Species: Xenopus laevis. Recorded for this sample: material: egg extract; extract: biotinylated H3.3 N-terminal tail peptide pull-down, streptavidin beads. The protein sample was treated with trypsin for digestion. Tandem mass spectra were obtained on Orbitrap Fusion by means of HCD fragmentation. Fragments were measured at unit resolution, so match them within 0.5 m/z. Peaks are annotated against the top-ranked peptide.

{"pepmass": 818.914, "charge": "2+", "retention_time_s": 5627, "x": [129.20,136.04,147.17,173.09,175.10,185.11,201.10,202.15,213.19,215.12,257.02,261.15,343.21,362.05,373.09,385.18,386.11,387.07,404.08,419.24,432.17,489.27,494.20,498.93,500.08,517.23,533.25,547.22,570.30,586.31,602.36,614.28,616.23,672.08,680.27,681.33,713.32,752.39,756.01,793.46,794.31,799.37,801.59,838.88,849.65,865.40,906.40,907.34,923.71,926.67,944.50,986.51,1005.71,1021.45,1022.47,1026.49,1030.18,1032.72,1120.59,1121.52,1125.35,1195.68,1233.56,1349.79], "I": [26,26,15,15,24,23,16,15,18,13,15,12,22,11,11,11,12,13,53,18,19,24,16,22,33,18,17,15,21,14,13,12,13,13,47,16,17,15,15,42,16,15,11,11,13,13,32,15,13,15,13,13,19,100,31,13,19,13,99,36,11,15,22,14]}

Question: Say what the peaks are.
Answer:
147.17	y1 +K
419.24	y4 +SGQ
533.25	y5 +N
680.27	y6 +F
793.46	y7 +L
906.40	y8 +L
1021.45	y9 +D
1120.59	y10 +V
1233.56	y11 +L
175.10	b2 +SS
404.08	b4 +ND
517.23	b5 +L
616.23	b6 +V
386.11	b4-H2O
387.07	b4-NH3
500.08	b5-NH3
713.32	b7-H2O
261.15	a3
489.27	a5
681.33	y6 isotope
794.31	y7 isotope
907.34	y8 isotope
1022.47	y9 isotope
1121.52	y10 isotope

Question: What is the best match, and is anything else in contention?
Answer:
  SSNDLVDLLFNSGQK | confident

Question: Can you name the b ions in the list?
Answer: b2, b4, b5 and b6.

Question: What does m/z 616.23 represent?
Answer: The peak at m/z 616.23 is b6: the first 6 residues (SSNDLV), charge 1+.